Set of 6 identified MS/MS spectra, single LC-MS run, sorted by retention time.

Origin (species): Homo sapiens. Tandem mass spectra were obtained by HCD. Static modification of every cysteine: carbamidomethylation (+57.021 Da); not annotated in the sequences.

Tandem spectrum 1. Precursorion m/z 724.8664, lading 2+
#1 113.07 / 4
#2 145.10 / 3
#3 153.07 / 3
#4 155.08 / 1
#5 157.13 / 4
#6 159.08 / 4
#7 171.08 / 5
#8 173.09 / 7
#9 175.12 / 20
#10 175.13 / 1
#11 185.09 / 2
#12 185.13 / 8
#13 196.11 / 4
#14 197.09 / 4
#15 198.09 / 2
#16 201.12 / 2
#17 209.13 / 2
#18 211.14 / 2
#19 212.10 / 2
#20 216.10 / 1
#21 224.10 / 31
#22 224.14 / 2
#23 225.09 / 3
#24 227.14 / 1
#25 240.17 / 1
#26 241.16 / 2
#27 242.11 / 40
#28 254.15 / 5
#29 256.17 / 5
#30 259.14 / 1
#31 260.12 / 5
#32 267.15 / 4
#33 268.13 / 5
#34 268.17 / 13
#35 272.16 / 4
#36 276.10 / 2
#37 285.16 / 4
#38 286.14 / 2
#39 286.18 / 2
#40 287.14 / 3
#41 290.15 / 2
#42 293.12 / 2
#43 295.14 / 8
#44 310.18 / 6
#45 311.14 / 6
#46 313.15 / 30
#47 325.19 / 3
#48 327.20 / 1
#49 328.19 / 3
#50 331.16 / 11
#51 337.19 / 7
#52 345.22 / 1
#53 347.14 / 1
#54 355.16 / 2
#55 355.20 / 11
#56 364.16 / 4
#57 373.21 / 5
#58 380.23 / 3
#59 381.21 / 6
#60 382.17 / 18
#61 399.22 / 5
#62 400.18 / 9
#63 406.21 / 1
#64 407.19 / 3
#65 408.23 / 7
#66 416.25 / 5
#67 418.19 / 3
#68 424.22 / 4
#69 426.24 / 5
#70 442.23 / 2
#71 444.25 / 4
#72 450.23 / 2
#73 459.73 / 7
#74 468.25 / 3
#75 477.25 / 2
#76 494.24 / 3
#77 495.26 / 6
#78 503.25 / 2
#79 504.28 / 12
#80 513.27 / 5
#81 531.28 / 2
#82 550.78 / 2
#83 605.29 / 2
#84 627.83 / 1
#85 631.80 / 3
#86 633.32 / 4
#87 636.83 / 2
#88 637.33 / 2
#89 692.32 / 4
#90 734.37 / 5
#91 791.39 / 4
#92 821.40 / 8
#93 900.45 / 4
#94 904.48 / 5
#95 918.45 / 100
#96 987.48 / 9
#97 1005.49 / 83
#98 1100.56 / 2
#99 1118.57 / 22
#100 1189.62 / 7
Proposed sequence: ASTALSPSTETLDR
Est. probability: 99%
Share of listed intensity explained: 66%; Bonds covered: 11 of 13; Species: Homo sapiens
Peak labels: 145.10 (TA-CO internal), 155.08 (TA-H2O internal), 157.13 (AL-CO internal), 159.08 (b2), 173.09 (TA internal), 175.12 (y1), 185.09 (SP internal), 185.13 (AL internal), 201.12 (LS internal), 242.11 (b3-H2O), 254.15 (ALS-H2O internal), 260.12 (b3), 268.13 (PST-H2O internal), 268.17 (TAL-H2O internal), 272.16 (ALS internal), 286.14 (PST internal), 286.18 (TAL internal), 290.15 (y2), 313.15 (b4-H2O), 331.16 (b4), 373.21 (STAL internal), 416.25 (a5), 426.24 (b5-H2O), 444.25 (b5), 459.73 (y8²⁺), 494.24 (y9-H2O²⁺), 503.25 (y9²⁺), 504.28 (y4), 513.27 (b6-H2O), 531.28 (b6), 550.78 (y10-H2O²⁺), 633.32 (y5), 636.83 (y12-H2O²⁺), 637.33 (y12-H2O²⁺+i), 734.37 (y6), 821.40 (y7), 900.45 (y8-H2O), 918.45 (y8), 987.48 (y9-H2O), 1005.49 (y9), 1100.56 (y10-H2O), 1118.57 (y10), 1189.62 (y11)

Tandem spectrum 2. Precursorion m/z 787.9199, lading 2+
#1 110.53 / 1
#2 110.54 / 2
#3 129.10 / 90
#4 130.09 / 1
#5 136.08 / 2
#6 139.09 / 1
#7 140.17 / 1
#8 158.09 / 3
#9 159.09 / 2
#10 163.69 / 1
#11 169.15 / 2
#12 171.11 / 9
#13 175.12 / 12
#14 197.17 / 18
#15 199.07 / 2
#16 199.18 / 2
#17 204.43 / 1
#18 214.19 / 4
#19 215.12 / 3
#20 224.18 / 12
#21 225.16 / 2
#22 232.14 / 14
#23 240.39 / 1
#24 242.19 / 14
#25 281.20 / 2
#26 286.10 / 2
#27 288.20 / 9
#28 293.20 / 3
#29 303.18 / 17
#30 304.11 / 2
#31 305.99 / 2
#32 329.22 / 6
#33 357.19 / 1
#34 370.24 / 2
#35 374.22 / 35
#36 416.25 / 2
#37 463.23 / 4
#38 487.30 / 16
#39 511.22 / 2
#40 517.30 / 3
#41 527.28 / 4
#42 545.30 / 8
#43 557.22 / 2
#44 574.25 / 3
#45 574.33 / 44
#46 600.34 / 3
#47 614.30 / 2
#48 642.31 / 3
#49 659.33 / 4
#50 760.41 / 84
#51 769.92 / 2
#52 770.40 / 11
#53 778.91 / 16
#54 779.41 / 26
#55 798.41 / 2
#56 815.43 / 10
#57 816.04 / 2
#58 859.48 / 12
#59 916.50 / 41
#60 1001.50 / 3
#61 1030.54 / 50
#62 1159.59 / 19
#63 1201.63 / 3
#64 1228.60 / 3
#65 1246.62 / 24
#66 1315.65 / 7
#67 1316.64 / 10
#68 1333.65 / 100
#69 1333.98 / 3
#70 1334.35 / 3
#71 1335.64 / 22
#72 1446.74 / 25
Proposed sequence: KISSENGVWSIAAGR
Est. probability: 99%
Share of listed intensity explained: 74%; Bonds covered: 14 of 14; Species: Homo sapiens
Peak labels: 158.09 (y1-NH3), 159.09 (imm W), 175.12 (y1), 214.19 (a2), 215.12 (y2-NH3), 224.18 (b2-H2O), 225.16 (b2-NH3), 232.14 (y2), 242.19 (b2), 286.10 (SSE-H2O internal), 303.18 (y3), 304.11 (SSE internal), 329.22 (b3), 357.19 (y4-NH3), 374.22 (y4), 416.25 (b4), 487.30 (y5), 517.30 (a5), 527.28 (b5-H2O), 545.30 (b5), 574.33 (y6), 642.31 (b6-NH3), 659.33 (b6), 760.41 (y7), 778.91 (parent-H2O²⁺), 779.41 (parent-NH3²⁺), 815.43 (b8), 859.48 (y8), 916.50 (y9), 1001.50 (b9), 1030.54 (y10), 1159.59 (y11), 1201.63 (b11), 1228.60 (y12-H2O), 1246.62 (y12), 1316.64 (y13-NH3), 1333.65 (y13), 1446.74 (y14)

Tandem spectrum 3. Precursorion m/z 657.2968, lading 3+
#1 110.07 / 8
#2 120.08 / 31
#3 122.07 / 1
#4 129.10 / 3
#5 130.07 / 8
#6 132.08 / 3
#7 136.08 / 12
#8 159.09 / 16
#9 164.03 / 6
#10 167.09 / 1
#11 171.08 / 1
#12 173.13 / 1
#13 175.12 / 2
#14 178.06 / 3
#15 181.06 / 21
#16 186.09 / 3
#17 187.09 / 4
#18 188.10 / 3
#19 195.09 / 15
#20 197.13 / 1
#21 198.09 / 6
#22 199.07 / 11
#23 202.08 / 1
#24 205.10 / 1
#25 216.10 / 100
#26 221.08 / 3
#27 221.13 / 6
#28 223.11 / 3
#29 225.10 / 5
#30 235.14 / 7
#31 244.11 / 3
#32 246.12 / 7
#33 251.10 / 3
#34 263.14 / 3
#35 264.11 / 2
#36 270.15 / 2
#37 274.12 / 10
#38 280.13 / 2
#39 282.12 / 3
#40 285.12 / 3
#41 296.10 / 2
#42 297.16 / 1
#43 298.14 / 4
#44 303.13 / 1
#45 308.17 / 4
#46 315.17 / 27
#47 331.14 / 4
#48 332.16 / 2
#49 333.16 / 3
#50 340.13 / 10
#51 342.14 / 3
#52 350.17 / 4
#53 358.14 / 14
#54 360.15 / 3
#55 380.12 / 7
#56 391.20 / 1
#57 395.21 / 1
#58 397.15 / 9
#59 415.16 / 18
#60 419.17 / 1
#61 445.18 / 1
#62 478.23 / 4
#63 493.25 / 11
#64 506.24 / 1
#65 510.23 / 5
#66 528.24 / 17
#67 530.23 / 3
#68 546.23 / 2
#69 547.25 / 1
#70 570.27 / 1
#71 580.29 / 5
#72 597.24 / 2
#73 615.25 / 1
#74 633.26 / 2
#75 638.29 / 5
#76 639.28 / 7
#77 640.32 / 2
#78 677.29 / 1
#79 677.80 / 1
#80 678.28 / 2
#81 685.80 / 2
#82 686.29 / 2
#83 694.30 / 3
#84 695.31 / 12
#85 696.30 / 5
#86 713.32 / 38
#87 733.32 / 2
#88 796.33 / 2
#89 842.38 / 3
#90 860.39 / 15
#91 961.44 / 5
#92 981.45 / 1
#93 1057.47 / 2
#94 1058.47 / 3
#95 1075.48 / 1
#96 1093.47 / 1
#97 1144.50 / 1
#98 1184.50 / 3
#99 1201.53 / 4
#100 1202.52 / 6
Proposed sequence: SQVYSWGSNTFGQLGHSD
Est. probability: 99%
Share of listed intensity explained: 78%; Bonds covered: 11 of 17; Species: Homo sapiens
Peak labels: 110.07 (imm H), 120.08 (imm F), 136.08 (imm Y), 159.09 (imm W), 167.09 (GH-CO internal), 186.09 (GQ internal), 188.10 (a2), 195.09 (GH internal), 198.09 (b2-H2O), 199.07 (b2-NH3), 202.08 (SN internal), 205.10 (FG internal), 216.10 (b2), 221.08 (y2), 223.11 (YS-CO internal), 225.10 (HS internal), 235.14 (VY-CO internal), 244.11 (WG internal), 246.12 (SW-CO internal), 251.10 (YS internal), 263.14 (VY internal), 264.11 (GHS-H2O internal), 274.12 (SW internal), 282.12 (GHS internal), 285.12 (SNT-H2O internal), 297.16 (b3-H2O), 298.14 (b3-NH3), 303.13 (SNT internal), 308.17 (LGH internal), 315.17 (b3), 331.14 (SWG internal), 332.16 (VYS-H2O internal), 333.16 (FGQ internal), 340.13 (y3-H2O), 350.17 (VYS internal), 358.14 (y3), 360.15 (GSNT internal), 395.21 (LGHS internal), 397.15 (y4-H2O), 415.16 (y4), 445.18 (WGSN internal), 478.23 (b4), 510.23 (y5-H2O), 528.24 (y5), 547.25 (b5-H2O), 638.29 (y6-H2O), 639.28 (y6-NH3), 694.30 (y13-H2O²⁺), 695.31 (y7-H2O), 713.32 (y7), 842.38 (y8-H2O), 860.39 (y8), 961.44 (y9), 1057.47 (y10-H2O), 1075.48 (y10), 1093.47 (b10-NH3), 1144.50 (y11-H2O), 1201.53 (y12-H2O)

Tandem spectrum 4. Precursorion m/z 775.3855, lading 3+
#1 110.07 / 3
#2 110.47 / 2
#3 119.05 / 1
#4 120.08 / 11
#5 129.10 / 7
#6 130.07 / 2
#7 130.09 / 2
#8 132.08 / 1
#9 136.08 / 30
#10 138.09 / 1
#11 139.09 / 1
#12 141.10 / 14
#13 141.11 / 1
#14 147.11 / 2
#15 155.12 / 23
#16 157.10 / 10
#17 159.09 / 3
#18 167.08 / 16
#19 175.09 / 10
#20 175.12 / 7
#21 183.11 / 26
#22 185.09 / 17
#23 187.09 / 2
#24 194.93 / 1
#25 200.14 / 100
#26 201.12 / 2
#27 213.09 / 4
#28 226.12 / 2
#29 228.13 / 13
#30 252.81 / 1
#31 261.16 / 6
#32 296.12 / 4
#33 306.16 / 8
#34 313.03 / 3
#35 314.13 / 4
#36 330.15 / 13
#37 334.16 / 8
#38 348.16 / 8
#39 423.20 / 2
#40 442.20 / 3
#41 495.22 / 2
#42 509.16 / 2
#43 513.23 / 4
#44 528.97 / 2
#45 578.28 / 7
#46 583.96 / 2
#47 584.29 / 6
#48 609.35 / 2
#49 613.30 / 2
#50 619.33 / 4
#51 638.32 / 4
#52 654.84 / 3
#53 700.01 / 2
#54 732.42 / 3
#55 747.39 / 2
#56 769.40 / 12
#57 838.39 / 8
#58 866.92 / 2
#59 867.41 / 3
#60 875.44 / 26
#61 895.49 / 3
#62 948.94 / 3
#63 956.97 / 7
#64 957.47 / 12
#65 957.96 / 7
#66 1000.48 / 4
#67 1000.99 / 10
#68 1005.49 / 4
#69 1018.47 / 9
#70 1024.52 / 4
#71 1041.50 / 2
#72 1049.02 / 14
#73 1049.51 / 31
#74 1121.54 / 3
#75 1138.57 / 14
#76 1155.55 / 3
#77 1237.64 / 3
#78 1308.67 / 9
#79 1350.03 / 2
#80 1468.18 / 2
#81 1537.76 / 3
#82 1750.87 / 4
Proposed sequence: NIPSYPDTQAVN(deam)EYLRKLSD
Est. probability: 90%
Share of listed intensity explained: 65%; Bonds covered: 9 of 19; Species: Homo sapiens
Peak labels: 136.08 (imm Y), 157.10 (PS-CO internal), 167.08 (PS-H2O internal), 183.11 (LS-H2O internal), 185.09 (PS internal), 200.14 (a2), 201.12 (LS internal), 213.09 (PD internal), 228.13 (b2), 296.12 (PDT-H2O internal), 314.13 (PDT internal), 330.15 (PSY-H2O internal), 334.16 (y3), 348.16 (PSY internal), 513.23 (PDTQA internal), 619.33 (y10²⁺), 654.84 (y11²⁺), 769.40 (y13²⁺), 866.92 (y15-NH3²⁺), 867.41 (y15-NH3²⁺+i), 875.44 (y15²⁺), 956.97 (y16²⁺), 957.47 (y16²⁺+i), 1000.48 (y17²⁺), 1049.02 (y18²⁺), 1049.51 (y18²⁺+i), 1121.54 (y9-NH3), 1138.57 (y9), 1237.64 (y10), 1308.67 (y11), 1537.76 (y13)

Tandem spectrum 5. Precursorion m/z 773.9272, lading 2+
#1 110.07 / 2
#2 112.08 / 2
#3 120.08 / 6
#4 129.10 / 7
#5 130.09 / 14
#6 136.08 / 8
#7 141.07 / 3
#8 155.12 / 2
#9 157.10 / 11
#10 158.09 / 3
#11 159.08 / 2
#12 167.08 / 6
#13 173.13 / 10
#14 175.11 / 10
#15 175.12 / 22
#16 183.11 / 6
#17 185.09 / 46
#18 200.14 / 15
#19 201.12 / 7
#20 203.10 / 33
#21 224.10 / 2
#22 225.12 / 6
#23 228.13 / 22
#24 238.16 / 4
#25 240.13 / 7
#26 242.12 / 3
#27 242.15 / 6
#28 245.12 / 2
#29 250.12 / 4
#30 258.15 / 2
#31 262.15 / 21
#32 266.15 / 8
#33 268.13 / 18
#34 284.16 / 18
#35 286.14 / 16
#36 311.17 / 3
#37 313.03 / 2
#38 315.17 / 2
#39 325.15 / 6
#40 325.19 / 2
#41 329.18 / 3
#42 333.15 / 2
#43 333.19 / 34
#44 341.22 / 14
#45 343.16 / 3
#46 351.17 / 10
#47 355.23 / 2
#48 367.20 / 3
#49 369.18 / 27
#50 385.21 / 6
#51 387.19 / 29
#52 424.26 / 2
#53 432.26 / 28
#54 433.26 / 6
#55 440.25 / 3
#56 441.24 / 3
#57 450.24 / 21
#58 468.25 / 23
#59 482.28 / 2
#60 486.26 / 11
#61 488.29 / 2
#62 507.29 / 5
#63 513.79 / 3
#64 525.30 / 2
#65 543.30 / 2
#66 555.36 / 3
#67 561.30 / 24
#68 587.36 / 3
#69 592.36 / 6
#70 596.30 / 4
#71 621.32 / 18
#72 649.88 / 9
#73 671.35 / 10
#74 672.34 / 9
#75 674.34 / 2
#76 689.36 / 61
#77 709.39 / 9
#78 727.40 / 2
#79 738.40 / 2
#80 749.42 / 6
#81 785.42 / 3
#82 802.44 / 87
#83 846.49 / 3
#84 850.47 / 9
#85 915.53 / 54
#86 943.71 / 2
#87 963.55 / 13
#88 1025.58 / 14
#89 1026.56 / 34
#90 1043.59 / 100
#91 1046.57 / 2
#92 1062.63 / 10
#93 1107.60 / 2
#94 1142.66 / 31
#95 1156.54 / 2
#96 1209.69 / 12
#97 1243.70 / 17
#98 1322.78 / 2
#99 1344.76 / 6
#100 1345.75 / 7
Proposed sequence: TTTTVQLLQEVASR
Est. probability: 99%
Share of listed intensity explained: 67%; Bonds covered: 12 of 13; Species: Homo sapiens
Peak labels: 141.07 (AS-H2O internal), 158.09 (y1-NH3), 159.08 (AS internal), 173.13 (TV-CO internal), 175.12 (y1), 183.11 (TV-H2O internal), 185.09 (b2-H2O), 200.14 (VQ-CO internal), 201.12 (TV internal), 203.10 (b2), 228.13 (VQ internal), 240.13 (VAS-H2O internal), 242.15 (QL internal), 245.12 (y2-NH3), 258.15 (VAS internal), 262.15 (y2), 286.14 (b3-H2O), 311.17 (TVQ-H2O internal), 329.18 (TVQ internal), 333.19 (y3), 341.22 (VQL internal), 355.23 (QLL internal), 387.19 (b4-H2O), 432.26 (y4), 486.26 (b5-H2O), 561.30 (y5), 671.35 (y6-H2O), 672.34 (y6-NH3), 689.36 (y6), 727.40 (b7-H2O), 785.42 (y7-NH3), 802.44 (y7), 915.53 (y8), 1025.58 (y9-H2O), 1026.56 (y9-NH3), 1043.59 (y9), 1142.66 (y10), 1243.70 (y11), 1344.76 (y12)

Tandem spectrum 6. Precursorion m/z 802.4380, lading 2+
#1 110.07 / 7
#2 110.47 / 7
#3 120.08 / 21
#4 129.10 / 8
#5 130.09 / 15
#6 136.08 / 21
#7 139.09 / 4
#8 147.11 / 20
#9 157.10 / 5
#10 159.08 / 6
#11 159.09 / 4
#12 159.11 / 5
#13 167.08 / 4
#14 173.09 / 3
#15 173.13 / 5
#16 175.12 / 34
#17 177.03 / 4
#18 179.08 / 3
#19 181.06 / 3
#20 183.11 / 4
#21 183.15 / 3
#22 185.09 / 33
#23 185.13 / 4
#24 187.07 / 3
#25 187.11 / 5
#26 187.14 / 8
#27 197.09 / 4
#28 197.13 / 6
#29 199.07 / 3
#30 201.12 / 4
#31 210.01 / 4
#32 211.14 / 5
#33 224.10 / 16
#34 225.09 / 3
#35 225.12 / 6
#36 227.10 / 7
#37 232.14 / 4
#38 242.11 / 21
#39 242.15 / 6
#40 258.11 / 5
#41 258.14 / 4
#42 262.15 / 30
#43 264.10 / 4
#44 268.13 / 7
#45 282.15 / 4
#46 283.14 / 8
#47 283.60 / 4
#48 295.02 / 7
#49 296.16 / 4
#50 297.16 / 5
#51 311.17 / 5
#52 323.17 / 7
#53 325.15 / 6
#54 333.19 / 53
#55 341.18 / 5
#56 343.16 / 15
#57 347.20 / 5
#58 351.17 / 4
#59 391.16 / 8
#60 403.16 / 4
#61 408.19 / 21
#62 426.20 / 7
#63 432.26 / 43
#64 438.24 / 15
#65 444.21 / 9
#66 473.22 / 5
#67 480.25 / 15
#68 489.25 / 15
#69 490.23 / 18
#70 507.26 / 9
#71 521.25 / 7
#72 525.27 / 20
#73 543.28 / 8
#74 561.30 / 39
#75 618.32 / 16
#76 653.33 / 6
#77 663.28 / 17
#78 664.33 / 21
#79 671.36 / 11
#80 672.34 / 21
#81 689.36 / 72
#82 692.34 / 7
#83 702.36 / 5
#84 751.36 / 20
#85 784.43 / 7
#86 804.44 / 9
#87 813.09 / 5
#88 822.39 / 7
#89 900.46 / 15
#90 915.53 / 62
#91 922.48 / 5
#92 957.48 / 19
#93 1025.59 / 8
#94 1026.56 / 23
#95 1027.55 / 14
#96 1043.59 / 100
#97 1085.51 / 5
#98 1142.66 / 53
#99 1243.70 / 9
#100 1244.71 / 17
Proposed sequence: GTTTTVQLLQEVASR
Est. probability: 99%
Share of listed intensity explained: 49%; Bonds covered: 10 of 14; Species: Homo sapiens
Peak labels: 159.08 (b2), 173.13 (TV-CO internal), 175.12 (y1), 183.11 (TV-H2O internal), 201.12 (TV internal), 242.11 (b3-H2O), 242.15 (QL internal), 258.11 (QE internal), 262.15 (y2), 333.19 (y3), 343.16 (b4-H2O), 432.26 (y4), 444.21 (b5-H2O), 543.28 (b6-H2O), 561.30 (y5), 672.34 (y6-NH3), 689.36 (b7), 784.43 (b8-H2O), 915.53 (b9), 1025.59 (y9-H2O), 1026.56 (b10-NH3), 1043.59 (b10), 1142.66 (y10), 1243.70 (y11)